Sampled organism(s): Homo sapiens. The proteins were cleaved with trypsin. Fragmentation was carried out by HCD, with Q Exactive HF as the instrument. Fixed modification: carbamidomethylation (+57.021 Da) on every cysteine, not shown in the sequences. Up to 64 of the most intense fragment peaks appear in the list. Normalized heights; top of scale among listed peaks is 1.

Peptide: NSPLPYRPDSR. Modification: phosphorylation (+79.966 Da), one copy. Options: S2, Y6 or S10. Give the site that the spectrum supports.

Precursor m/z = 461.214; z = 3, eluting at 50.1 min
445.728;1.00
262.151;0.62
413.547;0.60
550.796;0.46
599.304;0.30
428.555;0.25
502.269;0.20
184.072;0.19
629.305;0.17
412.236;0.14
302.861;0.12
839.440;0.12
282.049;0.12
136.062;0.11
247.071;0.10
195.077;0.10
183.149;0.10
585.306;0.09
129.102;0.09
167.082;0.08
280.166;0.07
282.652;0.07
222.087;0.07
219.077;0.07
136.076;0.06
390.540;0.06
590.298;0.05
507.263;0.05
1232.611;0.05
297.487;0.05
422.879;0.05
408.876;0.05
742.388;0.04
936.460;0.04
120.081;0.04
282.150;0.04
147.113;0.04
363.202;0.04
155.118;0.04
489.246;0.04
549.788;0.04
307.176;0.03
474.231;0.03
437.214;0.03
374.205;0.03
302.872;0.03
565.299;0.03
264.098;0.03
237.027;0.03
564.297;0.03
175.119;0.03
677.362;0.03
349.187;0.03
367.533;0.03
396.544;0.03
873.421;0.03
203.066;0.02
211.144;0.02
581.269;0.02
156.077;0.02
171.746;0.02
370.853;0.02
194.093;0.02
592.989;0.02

It sits on S2: NS(ph)PLPYRPDSR. It is S2, and not Y6, that fits y7^2 at 445.728, y8^2 at 502.269 and y9^2 at 550.796. What is seen for y2 at 262.151, y7^2 at 445.728 and y9^2 at 550.796 fits S2 and does not fit S10.

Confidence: very strong, 99%
Peaks accounted for: 175.119 (y1), 262.151 (y2), 474.231 (y4), 445.728 (y7^2), 502.269 (y8^2), 550.796 (y9^2), 367.533 (y9^3), 282.049 (b2), 873.421 (y7-NH3), 437.214 (y7-NH3^2), 585.306 (y10-H3PO4^2), 184.072 (b2-H3PO4), 428.555 (parent-H3PO4^3), 183.149 (internal-PL-CO), 203.066 (internal-DS), 211.144 (internal-PL), 374.205 (internal-LPY), 629.305 (internal-PYRPD), 136.076 (imm. Y)